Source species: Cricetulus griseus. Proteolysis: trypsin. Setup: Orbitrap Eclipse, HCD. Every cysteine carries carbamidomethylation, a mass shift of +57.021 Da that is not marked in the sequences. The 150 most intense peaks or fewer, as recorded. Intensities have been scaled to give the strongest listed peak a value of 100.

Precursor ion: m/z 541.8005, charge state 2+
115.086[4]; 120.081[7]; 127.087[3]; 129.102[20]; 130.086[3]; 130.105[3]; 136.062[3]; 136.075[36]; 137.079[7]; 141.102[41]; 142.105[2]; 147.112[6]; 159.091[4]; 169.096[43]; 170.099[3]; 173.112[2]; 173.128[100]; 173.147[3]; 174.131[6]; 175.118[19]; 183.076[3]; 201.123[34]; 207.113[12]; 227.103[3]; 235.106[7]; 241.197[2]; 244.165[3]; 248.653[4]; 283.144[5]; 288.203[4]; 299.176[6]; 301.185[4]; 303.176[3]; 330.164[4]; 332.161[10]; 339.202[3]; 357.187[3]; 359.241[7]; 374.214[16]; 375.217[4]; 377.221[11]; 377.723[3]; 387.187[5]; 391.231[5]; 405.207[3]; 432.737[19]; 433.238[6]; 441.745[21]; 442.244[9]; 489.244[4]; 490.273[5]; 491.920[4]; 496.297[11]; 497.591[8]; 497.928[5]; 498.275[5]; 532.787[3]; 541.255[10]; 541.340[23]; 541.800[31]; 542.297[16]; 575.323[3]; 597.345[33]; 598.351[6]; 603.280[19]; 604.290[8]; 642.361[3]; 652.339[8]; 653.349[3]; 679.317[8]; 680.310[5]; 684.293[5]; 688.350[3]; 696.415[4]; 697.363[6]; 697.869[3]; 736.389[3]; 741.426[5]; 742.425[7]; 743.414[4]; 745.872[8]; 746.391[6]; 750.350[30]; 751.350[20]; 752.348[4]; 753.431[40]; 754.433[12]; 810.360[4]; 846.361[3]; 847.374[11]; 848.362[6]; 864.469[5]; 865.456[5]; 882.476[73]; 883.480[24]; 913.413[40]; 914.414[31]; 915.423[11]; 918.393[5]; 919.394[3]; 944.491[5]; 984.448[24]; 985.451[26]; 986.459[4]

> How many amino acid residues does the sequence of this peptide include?
It has 10 residues.

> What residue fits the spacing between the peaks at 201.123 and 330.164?
The gap comes to 129.041. The residue that fits is glutamate (E), residue mass 129.043.

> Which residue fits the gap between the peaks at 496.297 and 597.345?
The two peaks differ by 101.048; this matches threonine (T), residue mass 101.048.

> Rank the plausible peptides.
SIEGVTHALR
P(correct): 99%

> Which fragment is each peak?
ion	m/z
a2	173.128
y8	882.476
y7	753.431
b2	201.123
y5	597.345
p^2	541.800
y8+i	883.480
y8^2	441.745
y8-18^2	432.737
y1	175.118
p^2+i	542.297
y7+i	754.433
y4	496.297
y7^2	377.221
y8^2+i	442.244
y3	359.241
y5+i	598.351
y8-18^2+i	433.238
y5^2	299.176
a2+i	174.131
y8-18	864.469
y8-17	865.456
b4	387.187
b3	330.164
y2	288.203
y6	696.415
y7^2+i	377.723

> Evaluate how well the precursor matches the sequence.
A theoretical m/z of 541.8013 puts the error at -1.4 ppm.

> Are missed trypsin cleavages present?
No site was missed.

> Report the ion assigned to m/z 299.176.
That's y5^2 at m/z 299.176, in other words the last 5 residues (THALR), charge 2+.